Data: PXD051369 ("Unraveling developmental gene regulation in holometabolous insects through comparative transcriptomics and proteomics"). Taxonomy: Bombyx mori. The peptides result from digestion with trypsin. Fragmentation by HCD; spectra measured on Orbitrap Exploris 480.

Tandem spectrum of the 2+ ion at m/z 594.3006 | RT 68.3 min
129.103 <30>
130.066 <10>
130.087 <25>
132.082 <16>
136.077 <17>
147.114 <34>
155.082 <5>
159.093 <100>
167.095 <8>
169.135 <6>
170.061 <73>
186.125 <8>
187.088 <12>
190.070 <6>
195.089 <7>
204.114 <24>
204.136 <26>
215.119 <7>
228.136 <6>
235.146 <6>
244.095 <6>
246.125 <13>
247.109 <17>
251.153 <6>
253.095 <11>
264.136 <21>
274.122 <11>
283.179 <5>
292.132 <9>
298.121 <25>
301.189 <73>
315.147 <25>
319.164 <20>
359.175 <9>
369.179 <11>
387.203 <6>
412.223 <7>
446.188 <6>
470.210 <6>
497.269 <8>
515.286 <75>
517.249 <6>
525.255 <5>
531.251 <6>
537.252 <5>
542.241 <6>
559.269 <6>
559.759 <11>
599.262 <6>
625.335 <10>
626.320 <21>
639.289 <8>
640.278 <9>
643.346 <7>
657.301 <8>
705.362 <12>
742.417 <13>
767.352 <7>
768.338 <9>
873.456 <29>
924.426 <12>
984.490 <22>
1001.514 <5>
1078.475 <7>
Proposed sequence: WQMVQPVGDK (prob. 0.98)
Molecular formula: C53H82N14O15S | Calculated monoisotopic mass: 1186.5805 Da | Bonds covered: 7 of 9 | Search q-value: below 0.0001 | Observed mass: 1186.587 Da
Assigned peaks:
129.103 <30> y1-H2O
130.066 <10> n/a
130.087 <25> y1-NH3
132.082 <16> n/a
136.077 <17> n/a
147.114 <34> y1
155.082 <5> n/a
159.093 <100> imm W
167.095 <8> n/a
169.135 <6> n/a
170.061 <73> n/a
186.125 <8> n/a
187.088 <12> n/a
190.070 <6> n/a
195.089 <7> n/a
204.114 <24> n/a
204.136 <26> n/a
215.119 <7> n/a
228.136 <6> int. VQ
235.146 <6> n/a
244.095 <6> n/a
246.125 <13> n/a
247.109 <17> n/a
251.153 <6> n/a
253.095 <11> n/a
264.136 <21> n/a
274.122 <11> n/a
283.179 <5> n/a
292.132 <9> n/a
298.121 <25> b2-NH3
301.189 <73> n/a
315.147 <25> b2
319.164 <20> y3
359.175 <9> int. QMV
369.179 <11> int. PVGD
387.203 <6> n/a
412.223 <7> n/a
446.188 <6> b3
470.210 <6> n/a
497.269 <8> n/a
515.286 <75> y5
517.249 <6> n/a
525.255 <5> n/a
531.251 <6> n/a
537.252 <5> n/a
542.241 <6> n/a
559.269 <6> n/a
559.759 <11> n/a
599.262 <6> n/a
625.335 <10> y6-H2O
626.320 <21> y6-NH3
639.289 <8> n/a
640.278 <9> n/a
643.346 <7> y6
657.301 <8> n/a
705.362 <12> n/a
742.417 <13> y7
767.352 <7> n/a
768.338 <9> n/a
873.456 <29> y8
924.426 <12> n/a
984.490 <22> y9-NH3
1001.514 <5> y9
1078.475 <7> n/a